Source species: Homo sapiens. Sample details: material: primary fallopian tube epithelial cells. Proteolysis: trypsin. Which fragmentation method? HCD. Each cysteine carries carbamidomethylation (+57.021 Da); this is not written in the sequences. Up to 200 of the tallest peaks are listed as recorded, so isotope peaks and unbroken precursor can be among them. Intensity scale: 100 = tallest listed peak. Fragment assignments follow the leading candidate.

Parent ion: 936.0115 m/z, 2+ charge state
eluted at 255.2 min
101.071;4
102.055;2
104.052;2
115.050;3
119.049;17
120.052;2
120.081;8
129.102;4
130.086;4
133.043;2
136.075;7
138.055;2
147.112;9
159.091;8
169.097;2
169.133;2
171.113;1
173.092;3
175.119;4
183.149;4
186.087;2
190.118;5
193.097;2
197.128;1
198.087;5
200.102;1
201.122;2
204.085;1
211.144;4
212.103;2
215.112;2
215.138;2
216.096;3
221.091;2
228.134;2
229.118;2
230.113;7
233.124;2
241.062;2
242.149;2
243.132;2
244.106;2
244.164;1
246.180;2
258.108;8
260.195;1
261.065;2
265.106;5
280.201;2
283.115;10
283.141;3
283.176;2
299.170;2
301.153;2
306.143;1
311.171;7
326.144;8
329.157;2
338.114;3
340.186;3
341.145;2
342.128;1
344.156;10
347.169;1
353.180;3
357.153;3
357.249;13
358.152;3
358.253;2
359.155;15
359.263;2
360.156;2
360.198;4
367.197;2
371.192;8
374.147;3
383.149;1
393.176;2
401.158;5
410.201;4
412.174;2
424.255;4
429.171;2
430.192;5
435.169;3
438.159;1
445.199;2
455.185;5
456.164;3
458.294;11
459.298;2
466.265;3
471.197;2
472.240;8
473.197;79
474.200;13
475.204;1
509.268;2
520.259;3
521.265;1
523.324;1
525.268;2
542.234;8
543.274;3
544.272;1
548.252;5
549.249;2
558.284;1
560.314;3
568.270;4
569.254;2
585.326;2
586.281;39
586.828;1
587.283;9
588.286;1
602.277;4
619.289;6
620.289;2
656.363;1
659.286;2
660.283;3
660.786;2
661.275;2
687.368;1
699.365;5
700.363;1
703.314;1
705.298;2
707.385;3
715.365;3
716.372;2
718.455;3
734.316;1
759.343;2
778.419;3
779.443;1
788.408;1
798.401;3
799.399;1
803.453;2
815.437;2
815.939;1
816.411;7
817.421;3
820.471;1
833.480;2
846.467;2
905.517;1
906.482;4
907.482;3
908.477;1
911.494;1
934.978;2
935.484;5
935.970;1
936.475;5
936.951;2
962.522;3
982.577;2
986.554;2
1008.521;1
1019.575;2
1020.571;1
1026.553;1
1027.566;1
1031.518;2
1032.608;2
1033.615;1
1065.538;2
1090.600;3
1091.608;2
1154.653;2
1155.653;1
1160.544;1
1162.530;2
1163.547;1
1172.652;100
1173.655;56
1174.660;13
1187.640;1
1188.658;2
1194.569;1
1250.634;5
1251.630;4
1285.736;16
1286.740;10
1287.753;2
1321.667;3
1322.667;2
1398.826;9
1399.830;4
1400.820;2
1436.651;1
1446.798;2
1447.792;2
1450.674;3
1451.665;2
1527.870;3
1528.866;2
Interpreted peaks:
ion	m/z
y1	147.112
y2	260.195
y3	357.249
y4	458.294
y6	718.455
y7	833.480
y8	962.522
y10	1172.652
y10 2+	586.828
y11	1285.736
y12	1398.826
y13	1527.870
b1	115.050
b2	216.096
b3	344.156
b4	473.197
b5	586.281
b6	699.365
y1-H2O	129.102
y1-NH3	130.086
b2-H2O	198.087
b3-H2O	326.144
b4-H2O	455.185
b5-H2O	568.270
b5-NH3	569.254
a5	558.284
int. IP-CO	183.149
int. IT-H2O	197.128
int. IP	211.144
int. TQ-H2O	212.103
int. IT	215.138
int. TQ	230.113
int. EL	243.132
int. QE	258.108
int. PIE	340.186
int. TQE-H2O	341.145
int. QEL-H2O	353.180
int. TQE	359.155
int. QEL	371.192
int. TQEL	472.240
int. PIEDF	602.277
int. PIEDFI	715.365
Imm-Q	101.071
Imm-E	102.055
Imm-F	120.081
y3 iso1	358.253
int. TQE iso1	360.156
y4 iso1	459.298
b4 iso1	474.200
b4 iso2	475.204
b5 iso1	587.283
b5 iso2	588.286
b6 iso1	700.363
int. PIEDFI iso1	716.372
y10 iso1	1173.655
y10 iso2	1174.660
y11 iso1	1286.740
y11 iso2	1287.753
y12 iso1	1399.830
y13 iso1	1528.866
Putative peptide: (carb)-ATQELIPIEDFITPLK [0.99]
Elemental formula: C86H139N19O27
Precursor error: -0.2 ppm
Matched intensity: 61%
Cleavages seen: 13 of 15
Protein: Large ribosomal subunit protein mL40 (MRPL40, Q9NQ50)
Residues: 78-93
Taxon: Homo sapiens
Precursor neutral mass: 1870.008 Da
Order taken from the database: P7-I8, F11-I12